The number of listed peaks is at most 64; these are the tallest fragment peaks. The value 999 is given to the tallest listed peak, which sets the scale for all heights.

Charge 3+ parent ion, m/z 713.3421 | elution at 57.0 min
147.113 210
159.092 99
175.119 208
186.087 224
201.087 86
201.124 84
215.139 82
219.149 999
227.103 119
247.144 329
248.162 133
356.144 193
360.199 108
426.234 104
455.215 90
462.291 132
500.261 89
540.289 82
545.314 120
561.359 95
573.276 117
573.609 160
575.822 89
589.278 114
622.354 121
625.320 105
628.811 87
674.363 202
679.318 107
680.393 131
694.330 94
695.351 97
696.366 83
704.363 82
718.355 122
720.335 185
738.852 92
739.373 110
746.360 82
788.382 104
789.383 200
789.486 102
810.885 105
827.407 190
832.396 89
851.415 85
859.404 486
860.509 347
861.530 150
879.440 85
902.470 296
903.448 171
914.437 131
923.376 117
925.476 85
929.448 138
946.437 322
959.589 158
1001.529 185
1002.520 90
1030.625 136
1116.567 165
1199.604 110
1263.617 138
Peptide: FVSSPEEVM(ox)DVIDEGKANR 99%
Elemental formula: C90H144N24O34S
Theoretical neutral mass: 2136.9997 Da
Intensity explained: 47%
Bond coverage: 13 of 18
Neutral mass: 2137.004 Da
Residues the ladder does not order: F1-V2, E7-V8, G15-K16, A17-N18
Peak annotations:
175.119,y1+
360.199,y3+
545.314,y5+
674.363,y6+
789.383,y7+
902.470,y8+
1001.529,y9+
1116.567,y10+
1263.617,y11+
746.360,y13++
810.885,y14++
859.404,y15++
946.437,y17++
247.144,b2+
1199.604,y11-CH4SO+
827.407,y15-CH4SO++
914.437,y17-CH4SO++
219.149,a2+
356.144,int PEE
455.215,int PEEV

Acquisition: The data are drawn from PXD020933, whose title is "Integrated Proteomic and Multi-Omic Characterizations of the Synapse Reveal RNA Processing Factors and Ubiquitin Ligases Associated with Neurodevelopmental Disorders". Species in the dataset: Homo sapiens and Mus musculus. Sample conditions: strain: hiPSC-derived induced neurons; material: induced neurons; time: 3 weeks; extract: postsynaptic density fraction. The peptides come from proteins digested with trypsin. The measurements used Q Exactive as the mass spectrometer and HCD for fragmentation.